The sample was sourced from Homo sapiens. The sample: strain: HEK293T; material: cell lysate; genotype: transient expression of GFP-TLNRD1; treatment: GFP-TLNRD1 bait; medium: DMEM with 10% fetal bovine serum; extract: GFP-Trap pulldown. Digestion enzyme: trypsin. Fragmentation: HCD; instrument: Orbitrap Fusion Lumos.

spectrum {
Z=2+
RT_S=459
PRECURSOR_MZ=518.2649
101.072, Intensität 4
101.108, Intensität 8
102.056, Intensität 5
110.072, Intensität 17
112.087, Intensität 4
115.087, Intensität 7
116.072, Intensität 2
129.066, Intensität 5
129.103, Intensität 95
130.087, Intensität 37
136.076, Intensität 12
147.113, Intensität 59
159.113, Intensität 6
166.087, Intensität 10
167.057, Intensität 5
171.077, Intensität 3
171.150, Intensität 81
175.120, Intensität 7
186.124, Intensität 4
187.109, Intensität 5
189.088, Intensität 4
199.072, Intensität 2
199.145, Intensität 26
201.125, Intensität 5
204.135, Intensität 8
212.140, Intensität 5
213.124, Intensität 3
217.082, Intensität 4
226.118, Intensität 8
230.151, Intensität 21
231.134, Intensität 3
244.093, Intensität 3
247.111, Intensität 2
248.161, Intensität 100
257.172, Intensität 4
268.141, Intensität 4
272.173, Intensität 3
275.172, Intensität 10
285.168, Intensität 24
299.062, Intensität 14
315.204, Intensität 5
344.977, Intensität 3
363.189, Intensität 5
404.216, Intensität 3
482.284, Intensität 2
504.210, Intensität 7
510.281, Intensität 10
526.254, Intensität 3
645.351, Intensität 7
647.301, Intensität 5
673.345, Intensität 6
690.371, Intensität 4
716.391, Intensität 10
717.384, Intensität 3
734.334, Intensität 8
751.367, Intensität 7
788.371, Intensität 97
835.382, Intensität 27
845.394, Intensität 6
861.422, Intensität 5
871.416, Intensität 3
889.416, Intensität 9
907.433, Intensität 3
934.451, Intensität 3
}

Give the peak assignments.
y1 +K at 147.113, y2 +T at 248.161, y3 +D at 363.189, y4 +Y at 526.254, y6 +PQ at 751.367, b2 +AG at 129.066, b3 +R at 285.168, b5 +PQ at 510.281, b6 +Y at 673.345, b7 +D at 788.371, b8 +T at 889.416, y1-H2O at 129.103, y1-NH3 at 130.087, y2-H2O at 230.151, y2-NH3 at 231.134, y6-NH3 at 734.334, b3-NH3 at 268.141, b8-H2O at 871.416, a2 at 101.072, a3 at 257.172, a5 at 482.284, a6 at 645.351, a8 at 861.422, internal DT-CO at 189.088, internal DT-H2O at 199.072, internal DT at 217.082, internal PQ at 226.118, internal PQYD at 504.210, immonium K at 101.108, immonium R-NH3 at 112.087, immonium Y at 136.076

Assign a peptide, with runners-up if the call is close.
AGRPQYDTK - high, 99%